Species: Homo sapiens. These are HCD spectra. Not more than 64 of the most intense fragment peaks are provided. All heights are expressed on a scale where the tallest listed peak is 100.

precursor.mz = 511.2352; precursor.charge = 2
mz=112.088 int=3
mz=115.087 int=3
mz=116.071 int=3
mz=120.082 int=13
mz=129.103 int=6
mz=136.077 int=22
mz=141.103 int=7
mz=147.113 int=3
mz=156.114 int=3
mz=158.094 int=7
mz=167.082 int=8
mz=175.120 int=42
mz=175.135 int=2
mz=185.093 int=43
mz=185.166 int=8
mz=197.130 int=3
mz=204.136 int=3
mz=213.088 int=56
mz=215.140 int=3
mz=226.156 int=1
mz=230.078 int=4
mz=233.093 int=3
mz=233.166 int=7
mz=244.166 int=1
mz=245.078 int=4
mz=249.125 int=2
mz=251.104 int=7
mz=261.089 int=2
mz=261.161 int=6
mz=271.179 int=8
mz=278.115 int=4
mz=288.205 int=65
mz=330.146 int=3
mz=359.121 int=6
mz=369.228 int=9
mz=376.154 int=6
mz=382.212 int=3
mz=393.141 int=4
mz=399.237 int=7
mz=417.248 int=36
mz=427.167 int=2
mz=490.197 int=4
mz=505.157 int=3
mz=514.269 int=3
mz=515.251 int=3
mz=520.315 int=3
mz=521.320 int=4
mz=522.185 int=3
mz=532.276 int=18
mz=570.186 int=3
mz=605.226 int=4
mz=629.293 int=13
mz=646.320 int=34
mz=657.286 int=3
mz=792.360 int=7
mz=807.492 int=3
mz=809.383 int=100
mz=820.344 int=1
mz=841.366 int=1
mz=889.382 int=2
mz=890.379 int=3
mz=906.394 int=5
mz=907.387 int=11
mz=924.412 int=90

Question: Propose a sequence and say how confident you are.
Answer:
* PDYNDEIR: very strong

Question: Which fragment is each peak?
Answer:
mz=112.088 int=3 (imm. R-NH3)
mz=115.087 int=3 (none)
mz=116.071 int=3 (none)
mz=120.082 int=13 (none)
mz=129.103 int=6 (none)
mz=136.077 int=22 (imm. Y)
mz=141.103 int=7 (none)
mz=147.113 int=3 (none)
mz=156.114 int=3 (none)
mz=158.094 int=7 (y1-NH3)
mz=167.082 int=8 (none)
mz=175.120 int=42 (y1)
mz=175.135 int=2 (none)
mz=185.093 int=43 (a2)
mz=185.166 int=8 (none)
mz=197.130 int=3 (none)
mz=204.136 int=3 (none)
mz=213.088 int=56 (b2)
mz=215.140 int=3 (none)
mz=226.156 int=1 (none)
mz=230.078 int=4 (int ND)
mz=233.093 int=3 (none)
mz=233.166 int=7 (none)
mz=244.166 int=1 (none)
mz=245.078 int=4 (int DE)
mz=249.125 int=2 (none)
mz=251.104 int=7 (none)
mz=261.089 int=2 (none)
mz=261.161 int=6 (none)
mz=271.179 int=8 (y2-NH3)
mz=278.115 int=4 (int YN)
mz=288.205 int=65 (y2)
mz=330.146 int=3 (none)
mz=359.121 int=6 (int NDE)
mz=369.228 int=9 (none)
mz=376.154 int=6 (b3)
mz=382.212 int=3 (none)
mz=393.141 int=4 (int DYN)
mz=399.237 int=7 (y3-H2O)
mz=417.248 int=36 (y3)
mz=427.167 int=2 (none)
mz=490.197 int=4 (b4)
mz=505.157 int=3 (none)
mz=514.269 int=3 (y4-H2O)
mz=515.251 int=3 (y4-NH3)
mz=520.315 int=3 (none)
mz=521.320 int=4 (none)
mz=522.185 int=3 (int YNDE)
mz=532.276 int=18 (y4)
mz=570.186 int=3 (none)
mz=605.226 int=4 (b5)
mz=629.293 int=13 (y5-NH3)
mz=646.320 int=34 (y5)
mz=657.286 int=3 (none)
mz=792.360 int=7 (y6-NH3)
mz=807.492 int=3 (none)
mz=809.383 int=100 (y6)
mz=820.344 int=1 (none)
mz=841.366 int=1 (none)
mz=889.382 int=2 (none)
mz=890.379 int=3 (none)
mz=906.394 int=5 (y7-H2O)
mz=907.387 int=11 (y7-NH3)
mz=924.412 int=90 (y7)

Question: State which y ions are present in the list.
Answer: y1, y2, y3, y4, y5, y6 and y7.

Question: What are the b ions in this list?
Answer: b2, b3, b4 and b5.